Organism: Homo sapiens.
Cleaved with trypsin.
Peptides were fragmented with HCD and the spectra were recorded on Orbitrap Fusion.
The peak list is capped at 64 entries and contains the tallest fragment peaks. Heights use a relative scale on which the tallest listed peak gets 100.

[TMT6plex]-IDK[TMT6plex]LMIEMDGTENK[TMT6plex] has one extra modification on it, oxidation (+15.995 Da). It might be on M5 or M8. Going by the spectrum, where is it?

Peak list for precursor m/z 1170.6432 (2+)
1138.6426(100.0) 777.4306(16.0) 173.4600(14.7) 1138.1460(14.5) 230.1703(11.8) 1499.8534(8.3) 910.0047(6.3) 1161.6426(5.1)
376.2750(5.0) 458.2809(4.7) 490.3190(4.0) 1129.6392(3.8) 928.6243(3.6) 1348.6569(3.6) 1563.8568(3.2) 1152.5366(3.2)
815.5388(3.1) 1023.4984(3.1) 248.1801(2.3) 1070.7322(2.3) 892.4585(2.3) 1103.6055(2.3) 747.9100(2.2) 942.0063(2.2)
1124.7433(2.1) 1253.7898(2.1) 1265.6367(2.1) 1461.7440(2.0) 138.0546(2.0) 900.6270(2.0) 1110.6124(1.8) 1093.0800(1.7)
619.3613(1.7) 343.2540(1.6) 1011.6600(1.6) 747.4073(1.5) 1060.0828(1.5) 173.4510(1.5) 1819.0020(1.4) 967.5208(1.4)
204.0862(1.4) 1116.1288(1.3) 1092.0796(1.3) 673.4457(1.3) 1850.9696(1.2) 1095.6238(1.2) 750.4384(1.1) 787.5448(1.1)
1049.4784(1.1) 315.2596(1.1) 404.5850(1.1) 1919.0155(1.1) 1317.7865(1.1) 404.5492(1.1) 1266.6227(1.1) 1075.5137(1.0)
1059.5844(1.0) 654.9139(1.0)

The observation of y7 at 1023.4984, y8 at 1152.5366 and y9 at 1265.6367 is consistent with M5 and inconsistent with M8. Modification site M5, peptide [TMT6plex]-IDK[TMT6plex]LM[Oxidation]IEMDGTENK[TMT6plex].

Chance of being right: 99%
Assigned peaks: cleaved tag = 230.1703, a1 = 315.2596, b1 = 343.2540, y1 = 376.2750, b2 = 458.2809, y2 = 490.3190, y3 = 619.3613, y5 = 777.4306, a3 = 787.5448, b3 = 815.5388, y6 = 892.4585, a4 = 900.6270, y12-CH4SO++ = 910.0047, b4 = 928.6243, y12++ = 942.0063, b5-CH4SO = 1011.6600, y7 = 1023.4984, b6-CH4SO = 1124.7433, parent-CH4SO++ = 1138.6426, y8 = 1152.5366, parent-H2O++ = 1161.6426, b7-CH4SO = 1253.7898, y9 = 1265.6367, b7 = 1317.7865, y10-CH4SO = 1348.6569, y11-CH4SO = 1461.7440, b9-CH4SO = 1499.8534, b9 = 1563.8568, y12-CH4SO = 1819.0020, b12 = 1850.9696